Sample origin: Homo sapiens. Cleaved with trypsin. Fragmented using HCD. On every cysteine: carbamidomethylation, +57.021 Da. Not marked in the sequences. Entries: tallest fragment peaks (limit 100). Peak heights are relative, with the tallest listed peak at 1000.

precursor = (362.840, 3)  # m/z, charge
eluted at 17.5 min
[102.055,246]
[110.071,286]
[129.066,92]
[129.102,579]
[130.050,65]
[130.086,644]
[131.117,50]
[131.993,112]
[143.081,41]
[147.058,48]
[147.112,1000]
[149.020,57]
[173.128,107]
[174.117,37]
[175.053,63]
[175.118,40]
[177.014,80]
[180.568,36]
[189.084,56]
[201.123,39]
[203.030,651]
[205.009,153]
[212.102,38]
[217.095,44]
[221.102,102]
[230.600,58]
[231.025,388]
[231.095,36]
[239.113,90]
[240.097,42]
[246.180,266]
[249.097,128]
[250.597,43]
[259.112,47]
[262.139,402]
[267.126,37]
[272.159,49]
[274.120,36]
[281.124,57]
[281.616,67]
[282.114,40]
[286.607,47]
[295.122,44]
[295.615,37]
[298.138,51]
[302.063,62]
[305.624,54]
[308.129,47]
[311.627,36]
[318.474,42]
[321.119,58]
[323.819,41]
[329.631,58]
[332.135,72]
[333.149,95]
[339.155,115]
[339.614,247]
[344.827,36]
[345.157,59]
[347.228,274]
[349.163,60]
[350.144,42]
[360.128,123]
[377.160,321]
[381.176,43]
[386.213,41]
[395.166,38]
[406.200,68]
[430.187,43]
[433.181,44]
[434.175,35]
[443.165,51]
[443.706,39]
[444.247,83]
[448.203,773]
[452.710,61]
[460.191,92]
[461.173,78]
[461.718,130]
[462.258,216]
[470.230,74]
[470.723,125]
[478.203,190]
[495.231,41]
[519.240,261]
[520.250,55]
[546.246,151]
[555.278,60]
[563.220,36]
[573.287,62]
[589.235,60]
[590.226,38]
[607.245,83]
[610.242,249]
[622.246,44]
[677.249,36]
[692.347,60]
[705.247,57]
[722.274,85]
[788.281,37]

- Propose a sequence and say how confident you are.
  EQHTEDTVK
Posterior probability: 0.99

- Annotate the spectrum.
  a1 (102.06), Imm-H (110.07), y1-H2O (129.10), y1-NH3 (130.09), y1 (147.11), y3++ (174.12), b3-H2O++ (189.08), b2-H2O (240.10), y2 (246.18), y3 (347.23), b3 (395.17), y7-H2O++ (406.20), y4-H2O (444.25), y4 (462.26), y8-H2O++ (470.23), y8-NH3++ (470.72), b4-H2O (478.20), y5-H2O (573.29), b5-H2O (607.25), y6 (692.35), b6-H2O (722.27)

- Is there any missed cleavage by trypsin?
  It has none.

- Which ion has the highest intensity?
  You are looking at y1 at m/z 147.112, which corresponds to the last residue (K), charge 1+.